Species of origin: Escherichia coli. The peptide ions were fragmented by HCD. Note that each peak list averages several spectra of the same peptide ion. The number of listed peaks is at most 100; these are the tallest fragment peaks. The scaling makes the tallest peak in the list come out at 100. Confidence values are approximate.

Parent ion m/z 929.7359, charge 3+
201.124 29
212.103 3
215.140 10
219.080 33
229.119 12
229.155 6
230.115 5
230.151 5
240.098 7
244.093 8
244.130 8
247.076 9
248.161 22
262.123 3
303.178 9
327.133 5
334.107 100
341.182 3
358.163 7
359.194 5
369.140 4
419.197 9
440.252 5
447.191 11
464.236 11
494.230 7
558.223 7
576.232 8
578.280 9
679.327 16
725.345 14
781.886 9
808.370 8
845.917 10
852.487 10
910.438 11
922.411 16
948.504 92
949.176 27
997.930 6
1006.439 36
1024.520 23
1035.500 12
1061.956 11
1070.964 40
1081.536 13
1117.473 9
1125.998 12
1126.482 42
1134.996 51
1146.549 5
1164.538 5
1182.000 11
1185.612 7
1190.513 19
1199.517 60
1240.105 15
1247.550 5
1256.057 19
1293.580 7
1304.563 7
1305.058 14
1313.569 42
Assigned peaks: 248.16 y(2) +TK, 464.24 y(4) +SE, 578.28 y(5) +N, 679.33 y(6) +T, 808.37 y(7) +E, 922.41 y(8) +N, 1035.50 y(9) +L, 1164.54 y(10) +E, 1293.58 y(11) +E, 725.35 y(12)^2 +R, 781.89 y(13)^2 +L, 845.92 y(14)^2 +Q, 910.44 y(15)^2 +E, 219.08 b(2) +SM, 334.11 b(3) +D, 447.19 b(4) +L, 576.23 b(5) +E, 230.15 y(2)-H2O, 359.19 y(3)-H2O, 558.22 b(5)-H2O, 419.20 a(4), 358.16 int(DLE)
Peptide candidates:
1) SMDLEQEC[Dioxidation]EQLREELNETNSETK [firm]
Formula: C109H179N31O50S2
Bonds covered: 17 of 22
From protein: DNA-directed RNA polymerase subunit beta' (rpoC, P0A8T7)